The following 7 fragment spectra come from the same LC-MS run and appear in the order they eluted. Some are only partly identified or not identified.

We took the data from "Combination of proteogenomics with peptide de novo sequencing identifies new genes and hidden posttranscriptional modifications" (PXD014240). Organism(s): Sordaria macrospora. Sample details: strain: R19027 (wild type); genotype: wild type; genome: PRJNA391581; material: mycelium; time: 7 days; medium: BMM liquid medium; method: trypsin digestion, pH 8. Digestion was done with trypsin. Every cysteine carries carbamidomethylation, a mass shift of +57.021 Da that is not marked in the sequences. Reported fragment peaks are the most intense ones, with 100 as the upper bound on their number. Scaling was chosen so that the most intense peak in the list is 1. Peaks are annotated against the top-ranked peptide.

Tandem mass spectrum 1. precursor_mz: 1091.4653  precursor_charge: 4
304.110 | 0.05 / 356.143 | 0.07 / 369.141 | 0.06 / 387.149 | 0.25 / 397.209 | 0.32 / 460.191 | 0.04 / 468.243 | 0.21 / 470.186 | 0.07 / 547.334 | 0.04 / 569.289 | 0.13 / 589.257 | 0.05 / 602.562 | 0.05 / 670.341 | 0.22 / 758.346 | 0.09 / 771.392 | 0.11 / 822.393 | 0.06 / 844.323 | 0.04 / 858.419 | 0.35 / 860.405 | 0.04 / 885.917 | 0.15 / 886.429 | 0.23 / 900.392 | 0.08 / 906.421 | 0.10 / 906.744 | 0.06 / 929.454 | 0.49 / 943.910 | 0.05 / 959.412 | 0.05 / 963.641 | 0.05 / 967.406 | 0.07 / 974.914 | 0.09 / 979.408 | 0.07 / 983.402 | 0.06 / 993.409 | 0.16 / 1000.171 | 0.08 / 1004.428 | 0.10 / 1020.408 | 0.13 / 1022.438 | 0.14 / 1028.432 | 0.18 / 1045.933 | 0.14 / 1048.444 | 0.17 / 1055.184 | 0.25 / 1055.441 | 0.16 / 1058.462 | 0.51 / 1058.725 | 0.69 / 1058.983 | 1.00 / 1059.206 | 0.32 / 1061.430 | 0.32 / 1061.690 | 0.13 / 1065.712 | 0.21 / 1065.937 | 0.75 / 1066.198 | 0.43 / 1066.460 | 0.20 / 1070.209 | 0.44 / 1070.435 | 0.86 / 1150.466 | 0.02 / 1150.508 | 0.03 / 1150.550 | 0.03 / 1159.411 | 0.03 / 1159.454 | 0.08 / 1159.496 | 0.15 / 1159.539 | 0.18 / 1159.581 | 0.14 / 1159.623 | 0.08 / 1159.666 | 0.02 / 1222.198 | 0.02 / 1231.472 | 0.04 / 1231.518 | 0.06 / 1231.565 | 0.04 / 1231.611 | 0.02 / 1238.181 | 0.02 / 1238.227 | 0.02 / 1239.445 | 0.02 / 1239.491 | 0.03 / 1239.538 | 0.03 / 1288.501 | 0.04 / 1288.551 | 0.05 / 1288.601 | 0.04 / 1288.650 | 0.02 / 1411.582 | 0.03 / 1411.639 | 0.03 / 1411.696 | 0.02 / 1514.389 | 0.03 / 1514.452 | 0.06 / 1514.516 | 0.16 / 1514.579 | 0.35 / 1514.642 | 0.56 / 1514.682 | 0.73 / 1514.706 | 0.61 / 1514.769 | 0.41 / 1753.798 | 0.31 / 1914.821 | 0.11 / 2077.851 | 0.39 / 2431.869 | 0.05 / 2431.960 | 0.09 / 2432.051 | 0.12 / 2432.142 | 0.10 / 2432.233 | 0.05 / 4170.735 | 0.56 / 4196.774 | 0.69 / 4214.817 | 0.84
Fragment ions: -
Suggested sequence: no peptide assigned

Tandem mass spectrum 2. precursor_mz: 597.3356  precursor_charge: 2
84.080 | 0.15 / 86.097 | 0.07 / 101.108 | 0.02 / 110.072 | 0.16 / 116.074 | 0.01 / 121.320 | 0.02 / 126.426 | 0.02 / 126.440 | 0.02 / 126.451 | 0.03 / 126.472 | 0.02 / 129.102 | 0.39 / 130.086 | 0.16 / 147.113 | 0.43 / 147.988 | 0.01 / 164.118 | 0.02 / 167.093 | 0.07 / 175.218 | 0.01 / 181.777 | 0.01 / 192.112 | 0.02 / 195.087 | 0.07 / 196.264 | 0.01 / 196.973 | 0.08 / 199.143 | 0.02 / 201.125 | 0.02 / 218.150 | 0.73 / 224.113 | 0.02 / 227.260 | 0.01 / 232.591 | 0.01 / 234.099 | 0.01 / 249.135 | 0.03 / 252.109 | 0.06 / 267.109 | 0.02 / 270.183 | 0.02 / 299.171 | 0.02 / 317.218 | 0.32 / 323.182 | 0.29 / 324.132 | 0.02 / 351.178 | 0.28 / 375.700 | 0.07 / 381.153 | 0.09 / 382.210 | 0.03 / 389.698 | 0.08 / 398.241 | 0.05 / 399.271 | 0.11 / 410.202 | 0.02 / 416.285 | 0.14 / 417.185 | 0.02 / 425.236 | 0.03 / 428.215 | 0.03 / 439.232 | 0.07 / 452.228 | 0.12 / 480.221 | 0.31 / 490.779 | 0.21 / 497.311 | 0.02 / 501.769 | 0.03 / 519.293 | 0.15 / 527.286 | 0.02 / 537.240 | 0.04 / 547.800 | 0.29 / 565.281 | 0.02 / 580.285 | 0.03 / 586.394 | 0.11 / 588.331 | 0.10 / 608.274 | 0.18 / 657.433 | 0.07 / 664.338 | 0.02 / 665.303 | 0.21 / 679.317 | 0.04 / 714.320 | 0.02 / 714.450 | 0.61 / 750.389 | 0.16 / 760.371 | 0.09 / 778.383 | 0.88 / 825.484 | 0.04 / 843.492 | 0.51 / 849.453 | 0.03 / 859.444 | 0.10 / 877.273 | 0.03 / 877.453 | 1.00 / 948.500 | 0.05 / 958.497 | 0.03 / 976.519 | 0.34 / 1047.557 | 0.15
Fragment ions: -
Suggested sequence: unidentified

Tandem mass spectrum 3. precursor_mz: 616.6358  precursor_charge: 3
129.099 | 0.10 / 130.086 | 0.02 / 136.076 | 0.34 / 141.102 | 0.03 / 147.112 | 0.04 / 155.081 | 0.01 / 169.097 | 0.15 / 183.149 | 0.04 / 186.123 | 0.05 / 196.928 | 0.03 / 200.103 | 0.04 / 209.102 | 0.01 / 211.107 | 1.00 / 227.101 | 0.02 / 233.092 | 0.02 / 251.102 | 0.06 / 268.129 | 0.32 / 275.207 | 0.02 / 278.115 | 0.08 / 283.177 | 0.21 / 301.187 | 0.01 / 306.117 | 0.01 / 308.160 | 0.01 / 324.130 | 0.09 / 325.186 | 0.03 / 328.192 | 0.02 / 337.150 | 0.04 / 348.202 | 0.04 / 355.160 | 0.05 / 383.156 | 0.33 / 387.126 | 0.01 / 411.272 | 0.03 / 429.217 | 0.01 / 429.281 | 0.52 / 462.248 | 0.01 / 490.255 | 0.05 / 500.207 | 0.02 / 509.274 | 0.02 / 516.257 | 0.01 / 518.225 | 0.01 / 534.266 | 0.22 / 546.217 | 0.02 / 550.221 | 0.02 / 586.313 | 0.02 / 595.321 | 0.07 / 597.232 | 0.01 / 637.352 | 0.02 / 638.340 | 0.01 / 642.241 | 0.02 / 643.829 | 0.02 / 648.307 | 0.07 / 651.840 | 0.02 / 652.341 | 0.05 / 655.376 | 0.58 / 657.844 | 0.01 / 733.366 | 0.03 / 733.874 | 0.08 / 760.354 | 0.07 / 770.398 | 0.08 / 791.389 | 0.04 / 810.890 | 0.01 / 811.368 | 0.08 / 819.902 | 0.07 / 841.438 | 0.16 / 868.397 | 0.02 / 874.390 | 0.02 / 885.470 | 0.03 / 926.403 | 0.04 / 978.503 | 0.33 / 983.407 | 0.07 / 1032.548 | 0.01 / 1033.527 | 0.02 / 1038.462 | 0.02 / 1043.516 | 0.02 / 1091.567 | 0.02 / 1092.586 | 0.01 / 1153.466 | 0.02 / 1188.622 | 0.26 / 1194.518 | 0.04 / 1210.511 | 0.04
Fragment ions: -
Suggested sequence: unidentified

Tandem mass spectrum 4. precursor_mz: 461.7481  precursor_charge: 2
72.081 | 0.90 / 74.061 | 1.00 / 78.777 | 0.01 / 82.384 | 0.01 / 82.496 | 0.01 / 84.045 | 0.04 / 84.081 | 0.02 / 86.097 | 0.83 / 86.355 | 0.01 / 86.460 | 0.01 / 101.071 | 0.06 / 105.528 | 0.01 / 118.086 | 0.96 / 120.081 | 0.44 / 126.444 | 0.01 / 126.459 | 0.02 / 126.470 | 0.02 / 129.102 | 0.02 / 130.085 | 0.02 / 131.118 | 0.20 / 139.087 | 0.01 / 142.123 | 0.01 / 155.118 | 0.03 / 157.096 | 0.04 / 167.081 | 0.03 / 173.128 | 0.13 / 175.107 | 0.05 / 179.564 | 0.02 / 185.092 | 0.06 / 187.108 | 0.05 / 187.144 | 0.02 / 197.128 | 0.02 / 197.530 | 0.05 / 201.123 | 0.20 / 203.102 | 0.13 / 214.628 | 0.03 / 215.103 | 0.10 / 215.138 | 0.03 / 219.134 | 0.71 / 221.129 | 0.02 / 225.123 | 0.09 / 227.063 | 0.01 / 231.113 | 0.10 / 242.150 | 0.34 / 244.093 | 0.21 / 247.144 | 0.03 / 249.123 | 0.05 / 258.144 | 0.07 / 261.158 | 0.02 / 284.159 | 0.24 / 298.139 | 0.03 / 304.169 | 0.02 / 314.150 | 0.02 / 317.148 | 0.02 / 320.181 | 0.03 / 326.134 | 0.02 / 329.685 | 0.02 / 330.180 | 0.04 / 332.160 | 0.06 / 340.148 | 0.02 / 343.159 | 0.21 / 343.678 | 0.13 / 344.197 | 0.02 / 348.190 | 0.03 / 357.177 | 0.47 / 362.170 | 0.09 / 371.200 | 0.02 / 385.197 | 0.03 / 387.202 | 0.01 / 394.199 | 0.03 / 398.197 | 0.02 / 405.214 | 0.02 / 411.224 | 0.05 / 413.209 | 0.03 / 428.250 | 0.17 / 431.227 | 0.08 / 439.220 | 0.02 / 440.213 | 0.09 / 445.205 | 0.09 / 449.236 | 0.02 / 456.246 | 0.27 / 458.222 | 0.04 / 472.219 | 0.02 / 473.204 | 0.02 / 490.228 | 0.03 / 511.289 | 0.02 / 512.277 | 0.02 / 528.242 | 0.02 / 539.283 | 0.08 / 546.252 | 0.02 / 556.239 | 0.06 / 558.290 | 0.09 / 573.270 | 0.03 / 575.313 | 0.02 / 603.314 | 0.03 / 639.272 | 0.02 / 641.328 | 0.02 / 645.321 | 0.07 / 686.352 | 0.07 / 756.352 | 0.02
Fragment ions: -
Suggested sequence: not identified

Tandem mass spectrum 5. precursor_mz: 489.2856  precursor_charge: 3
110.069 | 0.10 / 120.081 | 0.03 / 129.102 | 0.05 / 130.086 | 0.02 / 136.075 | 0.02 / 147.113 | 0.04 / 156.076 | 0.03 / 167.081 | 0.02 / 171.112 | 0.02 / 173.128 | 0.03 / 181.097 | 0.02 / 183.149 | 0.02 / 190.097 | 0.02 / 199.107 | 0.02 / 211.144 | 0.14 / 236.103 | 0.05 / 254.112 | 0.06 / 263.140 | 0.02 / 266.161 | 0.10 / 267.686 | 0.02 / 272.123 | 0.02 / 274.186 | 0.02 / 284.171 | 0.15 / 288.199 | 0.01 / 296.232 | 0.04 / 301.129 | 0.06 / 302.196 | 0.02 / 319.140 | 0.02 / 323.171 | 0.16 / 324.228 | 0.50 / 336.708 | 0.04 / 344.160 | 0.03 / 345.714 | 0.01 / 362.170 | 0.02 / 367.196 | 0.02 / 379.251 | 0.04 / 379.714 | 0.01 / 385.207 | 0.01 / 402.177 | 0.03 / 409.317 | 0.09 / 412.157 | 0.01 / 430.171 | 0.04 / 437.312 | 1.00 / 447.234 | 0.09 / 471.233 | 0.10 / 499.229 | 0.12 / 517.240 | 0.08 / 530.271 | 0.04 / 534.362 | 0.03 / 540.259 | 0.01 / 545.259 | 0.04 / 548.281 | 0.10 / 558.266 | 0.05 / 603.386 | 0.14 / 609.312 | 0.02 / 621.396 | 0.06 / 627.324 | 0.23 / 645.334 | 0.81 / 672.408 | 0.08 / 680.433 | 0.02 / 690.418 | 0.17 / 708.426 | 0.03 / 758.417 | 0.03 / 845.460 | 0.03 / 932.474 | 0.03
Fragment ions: -
Suggested sequence: unidentified

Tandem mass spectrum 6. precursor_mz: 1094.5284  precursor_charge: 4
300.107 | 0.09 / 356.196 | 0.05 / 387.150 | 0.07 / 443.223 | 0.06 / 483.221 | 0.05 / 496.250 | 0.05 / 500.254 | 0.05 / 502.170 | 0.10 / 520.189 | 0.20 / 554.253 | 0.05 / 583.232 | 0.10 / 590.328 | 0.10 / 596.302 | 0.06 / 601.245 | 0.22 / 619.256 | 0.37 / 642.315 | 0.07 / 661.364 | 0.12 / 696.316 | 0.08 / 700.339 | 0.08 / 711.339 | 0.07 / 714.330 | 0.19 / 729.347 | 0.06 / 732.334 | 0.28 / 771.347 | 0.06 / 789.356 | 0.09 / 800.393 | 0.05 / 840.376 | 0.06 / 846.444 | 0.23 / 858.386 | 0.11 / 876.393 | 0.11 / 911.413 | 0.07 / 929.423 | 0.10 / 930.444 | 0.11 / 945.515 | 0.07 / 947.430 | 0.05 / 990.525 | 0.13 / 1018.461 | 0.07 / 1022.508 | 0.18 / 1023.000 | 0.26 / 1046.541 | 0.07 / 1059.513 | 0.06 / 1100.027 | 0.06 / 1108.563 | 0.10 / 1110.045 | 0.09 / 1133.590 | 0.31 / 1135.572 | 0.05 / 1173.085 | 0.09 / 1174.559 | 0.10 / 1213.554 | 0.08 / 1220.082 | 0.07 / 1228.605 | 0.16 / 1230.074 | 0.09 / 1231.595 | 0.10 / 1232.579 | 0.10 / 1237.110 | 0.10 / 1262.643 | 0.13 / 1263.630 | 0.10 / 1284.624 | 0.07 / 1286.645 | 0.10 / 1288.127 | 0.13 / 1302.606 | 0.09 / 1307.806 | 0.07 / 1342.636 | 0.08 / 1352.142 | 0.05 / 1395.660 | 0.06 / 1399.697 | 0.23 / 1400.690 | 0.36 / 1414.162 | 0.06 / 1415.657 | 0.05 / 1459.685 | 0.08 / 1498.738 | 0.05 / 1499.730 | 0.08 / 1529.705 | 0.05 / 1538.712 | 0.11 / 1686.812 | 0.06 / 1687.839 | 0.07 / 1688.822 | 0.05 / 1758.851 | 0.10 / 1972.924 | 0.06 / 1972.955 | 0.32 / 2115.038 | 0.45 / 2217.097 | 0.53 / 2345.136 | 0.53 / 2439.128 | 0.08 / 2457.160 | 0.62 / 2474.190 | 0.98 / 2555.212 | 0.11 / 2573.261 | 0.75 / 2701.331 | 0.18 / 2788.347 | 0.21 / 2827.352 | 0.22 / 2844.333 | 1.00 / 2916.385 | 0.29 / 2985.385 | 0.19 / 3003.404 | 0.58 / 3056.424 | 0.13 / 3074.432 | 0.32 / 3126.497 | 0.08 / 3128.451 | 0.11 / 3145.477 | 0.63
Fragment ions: -
Suggested sequence: unknown

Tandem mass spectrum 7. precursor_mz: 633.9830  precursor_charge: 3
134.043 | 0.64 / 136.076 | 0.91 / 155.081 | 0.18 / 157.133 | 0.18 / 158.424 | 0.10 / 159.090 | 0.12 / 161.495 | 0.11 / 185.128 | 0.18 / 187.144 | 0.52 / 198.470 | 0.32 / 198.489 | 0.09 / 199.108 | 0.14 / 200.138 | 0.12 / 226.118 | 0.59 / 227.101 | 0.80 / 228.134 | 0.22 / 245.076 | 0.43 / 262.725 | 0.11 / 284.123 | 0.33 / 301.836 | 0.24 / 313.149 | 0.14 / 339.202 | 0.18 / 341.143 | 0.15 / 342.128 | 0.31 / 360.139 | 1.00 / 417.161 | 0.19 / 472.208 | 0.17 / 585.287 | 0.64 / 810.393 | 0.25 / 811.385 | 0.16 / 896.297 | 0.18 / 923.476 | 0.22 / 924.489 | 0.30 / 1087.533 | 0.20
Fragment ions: -
Suggested sequence: none found